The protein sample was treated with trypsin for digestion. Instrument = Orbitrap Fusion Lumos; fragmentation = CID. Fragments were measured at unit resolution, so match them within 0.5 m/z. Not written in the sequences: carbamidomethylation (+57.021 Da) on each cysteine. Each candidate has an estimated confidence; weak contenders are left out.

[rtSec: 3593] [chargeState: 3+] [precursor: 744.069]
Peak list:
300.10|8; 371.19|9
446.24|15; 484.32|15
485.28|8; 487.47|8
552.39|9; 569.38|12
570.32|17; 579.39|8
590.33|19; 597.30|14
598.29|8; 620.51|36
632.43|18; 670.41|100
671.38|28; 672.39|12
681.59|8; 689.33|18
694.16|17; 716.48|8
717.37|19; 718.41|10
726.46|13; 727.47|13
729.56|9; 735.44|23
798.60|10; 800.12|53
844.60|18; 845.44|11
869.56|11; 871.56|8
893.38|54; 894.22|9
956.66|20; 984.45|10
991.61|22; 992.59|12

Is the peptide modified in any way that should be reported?
No.

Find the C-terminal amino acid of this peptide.
Arginine (R)

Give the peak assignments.
670.41 (y6); 798.60 (y7 +K); 869.56 (y8 +A); 956.66 (y9 +S); 620.51 (y11++ +PW); 694.16 (y12++ +F); 800.12 (y14++ +IV); 893.38 (y15++ +W); 446.24 (b4); 632.43 (b5 +W); 844.60 (b7 +IV); 991.61 (b8 +F); 681.59 (b11++ +PWS); 300.10 (b3-H2O); 727.47 (b6-H2O); 487.47 (b8-H2O++); 671.38 (y6 iso1); 845.44 (b7 iso1); 992.59 (b8 iso1)

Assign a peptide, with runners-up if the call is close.
TTDKWIVFPWSAKPPVMAR [very strong, 99%]

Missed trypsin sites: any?
Number missed: 1, directly after K4.

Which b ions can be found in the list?
b4, b5, b7, b8 and b11.

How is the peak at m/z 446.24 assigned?
The ion b4 gives the peak at m/z 446.24; it corresponds to the first 4 residues (TTDK), charge 1+.